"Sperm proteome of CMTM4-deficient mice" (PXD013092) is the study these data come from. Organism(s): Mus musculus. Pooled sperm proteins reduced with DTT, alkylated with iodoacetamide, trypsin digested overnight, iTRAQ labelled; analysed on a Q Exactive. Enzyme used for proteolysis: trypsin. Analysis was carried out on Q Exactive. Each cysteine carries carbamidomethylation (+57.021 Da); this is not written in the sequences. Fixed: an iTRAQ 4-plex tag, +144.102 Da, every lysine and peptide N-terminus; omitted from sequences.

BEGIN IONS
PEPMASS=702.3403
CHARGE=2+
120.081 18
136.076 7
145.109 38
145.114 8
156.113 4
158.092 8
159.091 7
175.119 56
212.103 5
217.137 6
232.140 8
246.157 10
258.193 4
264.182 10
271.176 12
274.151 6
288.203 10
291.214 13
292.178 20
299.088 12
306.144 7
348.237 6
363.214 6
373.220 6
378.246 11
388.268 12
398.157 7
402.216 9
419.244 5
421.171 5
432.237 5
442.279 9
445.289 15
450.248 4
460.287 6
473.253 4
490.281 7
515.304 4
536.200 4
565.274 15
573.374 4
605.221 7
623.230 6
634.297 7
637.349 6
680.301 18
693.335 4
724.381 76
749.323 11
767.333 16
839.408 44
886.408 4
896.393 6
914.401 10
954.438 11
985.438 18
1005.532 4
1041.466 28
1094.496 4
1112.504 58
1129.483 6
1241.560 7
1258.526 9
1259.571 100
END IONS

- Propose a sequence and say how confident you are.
  FASDDSFAMIR
Reliability: secure, 99%

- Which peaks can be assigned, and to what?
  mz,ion
120.081,imm(F)
145.109,intact tag
158.092,y1-NH3
175.119,y1
264.182,a1
271.176,y2-NH3
288.203,y2
292.178,b1
306.144,int. SFA
363.214,b2
402.216,y3-NH3
419.244,y3
421.171,int. DSFA
432.237,b3-H2O
450.248,b3
473.253,y4-NH3
490.281,y4
565.274,b4
637.349,y5
680.301,b5
693.335,precursor-H2O++
724.381,y6
749.323,b6-H2O
767.333,b6
839.408,y7
886.408,a7
896.393,b7-H2O
914.401,b7
954.438,y8
985.438,b8
1041.466,y9
1094.496,y10-H2O
1112.504,y10

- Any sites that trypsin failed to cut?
  Missed cleavages: none.

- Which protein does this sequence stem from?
  Succinyl-CoA:3-ketoacid coenzyme A transferase 2A, mitochondrial (Oxct2a, Q9JJN4), residues 378 to 388 (other genes whose proteins hold it: 1).

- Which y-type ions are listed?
  y1, y2, y3, y4, y5, y6, y7, y8, y9 and y10.